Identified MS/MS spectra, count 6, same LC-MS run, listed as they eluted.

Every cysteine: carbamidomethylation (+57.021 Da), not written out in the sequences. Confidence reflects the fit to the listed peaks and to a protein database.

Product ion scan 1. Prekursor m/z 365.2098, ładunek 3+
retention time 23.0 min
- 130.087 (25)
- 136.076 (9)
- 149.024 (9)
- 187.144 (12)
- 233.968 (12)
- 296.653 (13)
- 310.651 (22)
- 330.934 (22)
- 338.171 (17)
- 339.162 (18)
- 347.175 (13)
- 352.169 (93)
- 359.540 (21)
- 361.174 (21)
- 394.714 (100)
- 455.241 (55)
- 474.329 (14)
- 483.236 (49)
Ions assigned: 187.144 = y3^2+ +LIK, 474.329 = y4 +T, 483.236 = b3 +RYY, 310.651 = b4^2+ +H, 361.174 = b5^2+ +T, 130.087 = y1-17, 352.169 = b5-18^2+, 455.241 = a3, 136.076 = immonium Y
Best match: RYYHTLIK
Probability: 90%
Elemental formula: C52H80N14O12 | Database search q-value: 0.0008 | Species: Mus musculus | Precursor neutral mass: 1092.608 Da

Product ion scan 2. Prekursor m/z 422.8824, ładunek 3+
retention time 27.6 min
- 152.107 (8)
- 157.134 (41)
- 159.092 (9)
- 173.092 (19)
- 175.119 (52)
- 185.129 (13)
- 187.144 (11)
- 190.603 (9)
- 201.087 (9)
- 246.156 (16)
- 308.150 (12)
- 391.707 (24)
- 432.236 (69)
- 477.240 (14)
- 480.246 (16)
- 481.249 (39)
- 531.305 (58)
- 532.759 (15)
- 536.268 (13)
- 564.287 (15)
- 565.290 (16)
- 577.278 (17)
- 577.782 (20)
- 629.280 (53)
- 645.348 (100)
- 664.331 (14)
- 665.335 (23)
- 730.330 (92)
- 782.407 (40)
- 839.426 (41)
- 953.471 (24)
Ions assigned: 175.119 = y1 +R, 246.156 = y2 +A, 432.236 = y3 +W, 531.305 = y4 +V, 645.348 = y5 +N, 782.407 = y6 +H, 391.707 = y6^2+, 839.426 = y7 +G, 953.471 = y8 +N, 477.240 = y8^2+, 577.278 = y10^2+ +AE, 185.129 = b2 +LA, 532.759 = y9-18^2+, 157.134 = a2, 173.092 = int. AE-28, 201.087 = int. AE, 159.092 = immonium W, 577.782 = y10^2+ isotope
Best match: LAENGHNVWAR
Probability: 99%
Elemental formula: C55H83N19O16 | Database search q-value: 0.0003 | Species: Mus musculus | Precursor neutral mass: 1265.625 Da

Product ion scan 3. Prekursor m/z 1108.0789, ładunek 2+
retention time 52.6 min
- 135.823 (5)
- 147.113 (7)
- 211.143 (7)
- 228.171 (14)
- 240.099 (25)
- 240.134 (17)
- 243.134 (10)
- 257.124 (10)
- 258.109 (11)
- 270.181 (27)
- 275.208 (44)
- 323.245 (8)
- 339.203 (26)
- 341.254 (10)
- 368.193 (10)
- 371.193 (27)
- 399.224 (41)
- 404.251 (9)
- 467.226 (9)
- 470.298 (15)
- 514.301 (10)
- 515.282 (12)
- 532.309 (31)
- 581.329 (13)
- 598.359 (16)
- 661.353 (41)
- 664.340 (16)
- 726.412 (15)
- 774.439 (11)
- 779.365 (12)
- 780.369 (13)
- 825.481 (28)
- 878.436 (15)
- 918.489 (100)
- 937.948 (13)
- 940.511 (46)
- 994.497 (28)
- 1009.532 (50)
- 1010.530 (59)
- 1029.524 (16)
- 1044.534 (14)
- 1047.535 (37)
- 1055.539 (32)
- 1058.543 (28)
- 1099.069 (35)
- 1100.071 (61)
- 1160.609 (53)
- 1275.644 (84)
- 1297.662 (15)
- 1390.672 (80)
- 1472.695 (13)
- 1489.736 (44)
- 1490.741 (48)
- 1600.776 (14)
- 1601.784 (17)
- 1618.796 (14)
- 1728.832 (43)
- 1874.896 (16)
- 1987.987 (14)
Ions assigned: 147.113 = y1 +K, 275.208 = y2 +K, 404.251 = y3 +E, 532.309 = y4 +Q, 661.353 = y5 +E, 774.439 = y6 +L, 918.489 = y8 +GS, 1047.535 = y9 +E, 1160.609 = y10 +L, 1275.644 = y11 +D, 1390.672 = y12 +D, 1489.736 = y13 +V, 1874.896 = y16 +EQQ, 937.948 = y16^2+, 1987.987 = y17 +L, 994.497 = y17^2+, 1058.543 = y18^2+ +K, 228.171 = b2 +VK, 341.254 = b3 +L, 470.298 = b4 +E, 598.359 = b5 +Q, 726.412 = b6 +Q, 825.481 = b7 +V, 940.511 = b8 +D, 1055.539 = b9 +D, 1297.662 = b11 +LE, 514.301 = y4-18, 515.282 = y4-17, 1029.524 = y9-18, 1600.776 = y14-17, 1728.832 = y15-17, 211.143 = b2-17, 323.245 = b3-18, 581.329 = b5-17, 1099.069 = p-18^2+, 240.099 = int. EQ-18, 243.134 = int. LE, 257.124 = int. QQ, 258.109 = int. EQ, 371.193 = int. LEQ, 1490.741 = y13 isotope, 1601.784 = y14-17 isotope
Best match: VKLEQQVDDLEGSLEQEKK
Probability: 99%
Elemental formula: C94H159N25O36 | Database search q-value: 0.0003 | Precursor neutral mass: 2214.143 Da

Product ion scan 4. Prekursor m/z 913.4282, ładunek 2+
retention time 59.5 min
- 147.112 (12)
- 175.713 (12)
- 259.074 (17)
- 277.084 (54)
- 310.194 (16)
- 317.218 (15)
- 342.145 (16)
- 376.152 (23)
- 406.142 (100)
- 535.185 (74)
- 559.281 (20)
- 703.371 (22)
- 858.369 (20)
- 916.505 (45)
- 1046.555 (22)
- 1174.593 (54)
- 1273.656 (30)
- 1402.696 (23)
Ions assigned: 147.112 = y1 +K, 317.218 = y3 +VA, 916.505 = y9, 1174.593 = y11 +EE, 1273.656 = y12 +V, 1402.696 = y13 +E, 406.142 = b3-18, 535.185 = b4-18, 259.074 = int. M[Oxidation]E-18, 277.084 = int. M[Oxidation]E, 376.152 = int. M[Oxidation]EV
Best match: EFM[Oxidation]EVEEGTDVNIVAK
Probability: 90%
Elemental formula: C78H124N18O30S | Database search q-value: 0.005 | Species: Mus musculus | Precursor neutral mass: 1824.842 Da

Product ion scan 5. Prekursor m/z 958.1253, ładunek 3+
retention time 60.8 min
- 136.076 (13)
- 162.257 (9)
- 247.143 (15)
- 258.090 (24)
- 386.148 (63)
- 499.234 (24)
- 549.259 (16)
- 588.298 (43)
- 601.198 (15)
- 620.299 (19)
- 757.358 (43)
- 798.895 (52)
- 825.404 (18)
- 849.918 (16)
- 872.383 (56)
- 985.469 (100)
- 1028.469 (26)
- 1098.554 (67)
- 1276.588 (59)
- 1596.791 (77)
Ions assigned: 549.259 = y5, 620.299 = y6 +A, 757.358 = y7 +H, 872.383 = y8 +D, 985.469 = y9 +L, 1098.554 = y10 +L, 1596.791 = y14, 798.895 = y14^2+, 1028.469 = b9, 1276.588 = b11 +FT, 258.090 = int. PC, 386.148 = int. PCQ, 499.234 = int. PCQL, 136.076 = immonium Y
Best match: KYESAYGTQFTPCQLLLDHANNSSK
Probability: 90%
Elemental formula: C125H190N34O42S | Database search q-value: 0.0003 | Species: Mus musculus | Precursor neutral mass: 2871.354 Da

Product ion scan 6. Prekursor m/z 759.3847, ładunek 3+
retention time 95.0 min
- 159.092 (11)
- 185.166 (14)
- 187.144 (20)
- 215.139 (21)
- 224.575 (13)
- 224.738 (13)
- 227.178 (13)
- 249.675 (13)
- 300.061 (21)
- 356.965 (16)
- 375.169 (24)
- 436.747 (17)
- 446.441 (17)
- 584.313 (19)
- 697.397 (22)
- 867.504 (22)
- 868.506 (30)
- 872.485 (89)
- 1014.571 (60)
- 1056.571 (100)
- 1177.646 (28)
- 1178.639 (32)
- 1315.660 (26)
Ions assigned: 872.485 = y7, 436.747 = y7^2+, 1056.571 = y9 +PS, 1315.660 = y12 +SGD, 215.139 = b2 +TL, 375.169 = b3 +C, 187.144 = a2, 159.092 = immonium W
Best match: TLCLTCVISGDPSPEISWLK
Probability: 90%
Elemental formula: C100H162N24O32S2 | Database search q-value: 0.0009 | Species: Mus musculus | Precursor neutral mass: 2275.132 Da

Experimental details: Sampled organism(s): Mus musculus. Laser microdissection of type I and II soleus fiber sarcoplasm; formic acid lysis, reduction/alkylation, tryptic digestion; ~200 ng peptides on UltiMate 3000 nano LC coupled to Q Exactive, label-free DDA; Mascot search, spectral counting. Recorded for this sample: material: soleus muscle fiber sarcoplasm, laser-microdissected; extract: tryptic digest. For digestion, trypsin was used. The mass spectrometer used for acquisition was Q Exactive.